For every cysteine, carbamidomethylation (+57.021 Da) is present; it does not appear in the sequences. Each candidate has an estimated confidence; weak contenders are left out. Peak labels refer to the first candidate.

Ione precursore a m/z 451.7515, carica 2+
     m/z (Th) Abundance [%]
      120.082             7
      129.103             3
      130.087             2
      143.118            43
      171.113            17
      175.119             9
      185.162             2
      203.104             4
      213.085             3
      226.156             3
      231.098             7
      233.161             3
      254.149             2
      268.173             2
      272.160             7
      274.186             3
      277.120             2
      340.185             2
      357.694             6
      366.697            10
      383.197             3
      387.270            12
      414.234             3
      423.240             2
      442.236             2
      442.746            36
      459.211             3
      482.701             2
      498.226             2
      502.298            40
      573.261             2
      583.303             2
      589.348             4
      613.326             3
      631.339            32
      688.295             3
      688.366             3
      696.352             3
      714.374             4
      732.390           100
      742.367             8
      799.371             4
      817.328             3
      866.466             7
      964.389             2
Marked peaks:
* 175.119 = y1 +R
* 274.186 = y2 +V
* 387.270 = y3 +L
* 502.298 = y4 +D
* 631.339 = y5 +E
* 732.390 = y6 +T
* 366.697 = y6(2+)
* 423.240 = y7(2+) +L
* 171.113 = b2 +GL
* 272.160 = b3 +T
* 613.326 = y5-18
* 714.374 = y6-18
* 357.694 = y6-18(2+)
* 414.234 = y7-18(2+)
* 254.149 = b3-18
* 383.197 = b4-18
* 143.118 = a2
* 442.746 = p-18(2+)
* 203.104 = int(TE-28)
* 213.085 = int(TE-18)
* 231.098 = int(TE)
* 459.211 = int(LTED)
Best match: GLTEDLVR 0.99
Modifications: none
Elemental formula: C38H67N11O14
Calculated mass: 901.4869 Da
Share of listed intensity explained: 82%
Backbone bonds with an ion: 7 of 7
Protein: Cystathionine beta-lyase, chloroplastic (LOC101495762, A0A1S2Z441)
Protein's organism: Cicer arietinum
Stretches of unproven order: none

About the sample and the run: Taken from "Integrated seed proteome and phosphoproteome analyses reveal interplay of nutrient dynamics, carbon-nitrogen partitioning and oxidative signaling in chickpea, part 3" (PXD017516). This sample is of Cicer arietinum origin. The peptides come from proteins digested with trypsin. The spectra were recorded on TripleTOF 6600.